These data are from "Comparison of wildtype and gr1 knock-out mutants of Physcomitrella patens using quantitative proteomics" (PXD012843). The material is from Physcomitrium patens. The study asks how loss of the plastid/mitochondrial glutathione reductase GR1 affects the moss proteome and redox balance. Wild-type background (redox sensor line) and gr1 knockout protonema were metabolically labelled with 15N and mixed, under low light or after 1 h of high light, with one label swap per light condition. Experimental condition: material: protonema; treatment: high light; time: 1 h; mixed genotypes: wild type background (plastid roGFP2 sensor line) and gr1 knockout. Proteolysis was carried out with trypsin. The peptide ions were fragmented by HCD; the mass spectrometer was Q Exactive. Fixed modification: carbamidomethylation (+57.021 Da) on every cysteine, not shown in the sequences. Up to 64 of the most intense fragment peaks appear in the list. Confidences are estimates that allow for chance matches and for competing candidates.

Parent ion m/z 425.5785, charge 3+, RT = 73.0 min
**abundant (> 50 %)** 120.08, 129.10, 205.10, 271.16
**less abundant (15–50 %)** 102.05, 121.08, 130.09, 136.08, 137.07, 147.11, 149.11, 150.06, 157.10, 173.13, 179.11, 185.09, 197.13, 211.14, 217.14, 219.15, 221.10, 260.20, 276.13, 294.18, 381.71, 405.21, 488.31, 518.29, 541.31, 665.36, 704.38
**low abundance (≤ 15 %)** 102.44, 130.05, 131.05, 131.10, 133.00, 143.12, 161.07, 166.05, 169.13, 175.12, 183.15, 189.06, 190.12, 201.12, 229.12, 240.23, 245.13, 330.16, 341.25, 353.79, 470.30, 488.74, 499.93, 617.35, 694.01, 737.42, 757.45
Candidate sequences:
- KLVETSEEVLK	0.90
Formula: C56H99N13O20; Mass error: +0.6 ppm; Backbone bonds with an ion: 7 of 10; Protein match: Phospholipase D (LOC112273281, A0A2K1IV70); Species: Physcomitrium patens; Neutral mass: 1273.714 Da
Fragment annotation: [(147.11, "y1"), (260.20, "y2"), (488.31, "y4"), (617.35, "y5"), (704.38, "y6"), (341.25, "b3"), (470.30, "b4"), (129.10, "y1-H2O"), (130.09, "y1-NH3"), (102.05, "imm E")]